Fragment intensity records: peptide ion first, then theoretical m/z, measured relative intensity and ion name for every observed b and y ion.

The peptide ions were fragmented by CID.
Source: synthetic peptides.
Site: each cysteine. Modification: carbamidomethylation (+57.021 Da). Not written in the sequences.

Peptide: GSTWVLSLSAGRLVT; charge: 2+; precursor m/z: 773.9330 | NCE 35
332.218,1.0 y3
488.319,2.0 y4
545.341,3.0 y5
608.328,23.0 b12(2+)
616.378,3.0 y6
644.340,1.0 b6
651.382,4.0 y12(2+)
664.870,31.0 b13(2+)
703.410,4.0 y7
714.404,100.0 b14(2+)
816.494,1.0 y8
844.456,2.0 b8
903.526,2.0 y9
931.488,2.0 b9
1002.525,1.0 b10
1016.610,1.0 y10
1215.648,10.0 b12
1328.732,14.0 b13

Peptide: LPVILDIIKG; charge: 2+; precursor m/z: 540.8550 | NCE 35
204.134,6.0 y2
211.144,7.0 b2
310.213,11.0 b3
317.218,2.0 y3
423.297,10.0 b4
430.302,7.0 y4
435.787,3.0 y8(2+)
484.313,100.0 y9(2+)
503.339,2.0 b9(2+)
545.329,5.0 y5
651.408,9.0 b6
658.413,25.0 y6
764.492,12.0 b7
771.497,29.0 y7
870.566,29.0 y8
877.576,17.0 b8
967.619,7.0 y9

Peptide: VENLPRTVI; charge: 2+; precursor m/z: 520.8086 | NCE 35
229.118,17.0 b2
343.161,18.0 b3
405.727,3.0 b7(2+)
406.753,3.0 y7(2+)
455.261,33.0 b8(2+)
456.245,49.0 b4
471.274,3.0 y8(2+)
488.319,3.0 y4
553.298,1.0 b5
585.372,100.0 y5
698.456,9.0 y6
709.399,2.0 b6
810.447,4.0 b7
812.499,42.0 y7
909.515,15.0 b8
941.541,1.0 y8

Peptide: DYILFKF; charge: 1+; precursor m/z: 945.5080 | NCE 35
279.098,16.0 b2
294.181,14.0 y2
392.182,100.0 b3
441.250,36.0 y3
505.266,83.0 b4
554.334,32.0 y4
652.334,100.0 b5
667.418,20.0 y5
780.429,26.0 b6
830.481,61.0 y6

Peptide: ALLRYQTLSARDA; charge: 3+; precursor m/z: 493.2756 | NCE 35
185.128,10.6 b2
260.130,3.2 y5(2+)
298.213,1.1 b3
316.672,7.4 y6(2+)
361.183,3.2 y3
367.196,4.3 y7(2+)
373.221,8.5 b6(2+)
423.745,14.9 b7(2+)
431.225,1.1 y8(2+)
432.220,16.0 y4
454.314,7.4 b4
480.287,33.0 b8(2+)
512.757,3.2 y9(2+)
519.252,100.0 y5
523.803,16.0 b9(2+)
559.322,2.1 b10(2+)
590.807,4.3 y10(2+)
617.377,1.1 b5
632.336,12.8 y6
637.372,4.3 b11(2+)
647.349,56.4 y11(2+)
694.886,3.2 b12(2+)
703.891,2.1 y12(2+)
733.384,9.6 y7
745.436,5.3 b6
846.483,10.6 b7
959.567,1.1 b8

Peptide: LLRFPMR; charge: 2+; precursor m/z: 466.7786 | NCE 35
175.119,58.5 y1
227.175,9.8 b2
306.159,3.7 y2
314.202,13.4 b5(2+)
353.694,15.9 y5(2+)
379.723,4.9 b6(2+)
383.277,32.9 b3
403.212,37.8 y3
410.237,18.3 y6(2+)
530.345,20.7 b4
550.281,73.2 y4
627.398,3.7 b5
706.382,2.4 y5
758.438,100.0 b6

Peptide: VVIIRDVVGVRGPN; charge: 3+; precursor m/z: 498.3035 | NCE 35
199.144,7.0 b2
300.167,2.0 y6(2+)
312.228,1.0 b3
349.701,5.0 y7(2+)
398.258,8.0 b7(2+)
443.236,1.0 y4
447.792,11.0 b8(2+)
476.303,2.0 b9(2+)
534.799,2.0 y10(2+)
542.305,2.0 y5
591.341,6.0 y11(2+)
599.326,17.0 y6
603.888,3.0 b11(2+)
647.883,100.0 y12(2+)
696.440,2.0 b6
697.417,3.0 y13(2+)
698.394,8.0 y7
795.509,7.0 b7

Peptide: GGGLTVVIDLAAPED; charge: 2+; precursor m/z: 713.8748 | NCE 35
263.087,4.0 y2
360.140,94.0 y3
386.203,6.0 b5
431.177,80.0 y4
485.272,24.0 b6
502.214,20.0 y5
584.340,34.0 b7
615.298,14.0 y6
697.424,62.0 b8
730.325,30.0 y7
812.451,14.0 b9
843.409,34.0 y8
925.535,20.0 b10
942.478,46.0 y9
996.572,100.0 b11
1041.546,4.0 y10
1067.609,98.0 b12
1142.594,2.0 y11
1164.662,4.0 b13

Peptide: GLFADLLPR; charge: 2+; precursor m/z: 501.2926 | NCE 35
171.113,5.0 b2
175.119,5.0 y1
272.172,100.0 y2
318.181,23.0 b3
385.256,53.0 y3
389.218,26.0 b4
416.240,90.0 y7(2+)
498.340,1.0 y4
613.367,52.0 y5
617.329,42.0 b6
684.404,45.0 y6
730.413,91.0 b7
827.466,3.0 b8
831.472,33.0 y7

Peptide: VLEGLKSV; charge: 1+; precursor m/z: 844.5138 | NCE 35
333.213,22.0 y3
342.202,2.0 b3
399.224,28.0 b4
446.297,3.0 y4
503.319,21.0 y5
512.308,70.0 b5
632.361,19.0 y6
640.403,35.0 b6
727.435,100.0 b7
745.445,14.0 y7

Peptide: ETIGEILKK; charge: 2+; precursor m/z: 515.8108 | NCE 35
147.113,8.2 y1
231.098,11.0 b2
275.208,20.5 y2
344.182,12.3 b3
388.292,24.7 y3
401.203,57.5 b4
442.758,11.0 b8(2+)
451.289,57.5 y8(2+)
501.376,50.7 y4
530.246,4.1 b5
630.419,17.8 y5
643.330,8.2 b6
687.440,100.0 y6
756.414,9.6 b7
800.524,47.9 y7
884.509,69.9 b8
901.572,8.2 y8

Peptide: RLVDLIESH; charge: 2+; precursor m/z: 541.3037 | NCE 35
156.077,10.0 y1
243.109,32.0 y2
270.192,1.0 b2
355.732,2.0 b6(2+)
369.261,4.0 b3
372.151,12.0 y3
406.711,2.0 y7(2+)
420.253,1.0 b7(2+)
463.253,2.0 y8(2+)
463.769,4.0 b8(2+)
484.288,58.0 b4
485.235,18.0 y4
597.372,15.0 b5
598.320,35.0 y5
710.456,43.0 b6
713.346,4.0 y6
812.415,3.0 y7
839.499,100.0 b7
925.499,4.0 y8
926.531,72.0 b8

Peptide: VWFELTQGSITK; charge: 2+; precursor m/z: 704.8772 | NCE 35
248.160,13.0 y2
286.155,32.0 b2
361.245,10.0 y3
433.223,10.0 b3
448.277,14.0 y4
488.769,1.0 y9(2+)
505.298,38.0 y5
562.266,23.0 b4
633.357,27.0 y6
655.343,12.0 y11(2+)
675.350,31.0 b5
734.404,56.0 y7
776.398,11.0 b6
847.488,31.0 y8
904.456,18.0 b7
961.478,11.0 b8
976.531,33.0 y9
1048.510,13.0 b9
1123.599,100.0 y10
1161.594,13.0 b10
1262.642,12.0 b11

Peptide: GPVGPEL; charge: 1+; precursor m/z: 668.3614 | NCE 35
254.150,4.0 b3
261.145,2.0 y2
311.171,2.0 b4
358.197,80.0 y3
408.224,5.0 b5
415.219,100.0 y4
514.287,11.0 y5
537.267,54.0 b6
611.340,7.0 y6